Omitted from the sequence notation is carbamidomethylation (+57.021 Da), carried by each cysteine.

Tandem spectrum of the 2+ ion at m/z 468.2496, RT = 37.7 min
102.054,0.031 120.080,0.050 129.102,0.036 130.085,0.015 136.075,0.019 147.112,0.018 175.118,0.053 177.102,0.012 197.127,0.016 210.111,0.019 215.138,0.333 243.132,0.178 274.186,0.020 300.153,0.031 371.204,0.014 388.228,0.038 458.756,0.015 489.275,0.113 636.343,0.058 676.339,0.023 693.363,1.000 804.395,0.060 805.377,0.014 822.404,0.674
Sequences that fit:
* IEGFTNVR, probability 99%
Mods: none
Elemental formula: C41H66N12O13
Calculated monoisotopic mass: 934.4872 Da
Mass error: -2.8 ppm
Source protein: PDZ domain-containing protein GIPC3 (GIPC3, Q8TF64)
Position in protein: 52-59
Protein's organism: Homo sapiens
Precursor neutral mass: 934.485 Da
Marked peaks:
mz,ion
102.054,immonium E
120.080,immonium F
175.118,y1
215.138,a2
243.132,b2
274.186,y2
300.153,b3
371.204,y3-NH3
388.228,y3
489.275,y4
636.343,y5
676.339,y6-NH3
693.363,y6
804.395,y7-H2O
805.377,y7-NH3
822.404,y7

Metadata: The origin of the sample is Homo sapiens. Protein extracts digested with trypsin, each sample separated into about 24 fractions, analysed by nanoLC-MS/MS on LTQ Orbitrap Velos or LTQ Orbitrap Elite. Proteolytic enzyme: trypsin. Precursors were fragmented using HCD.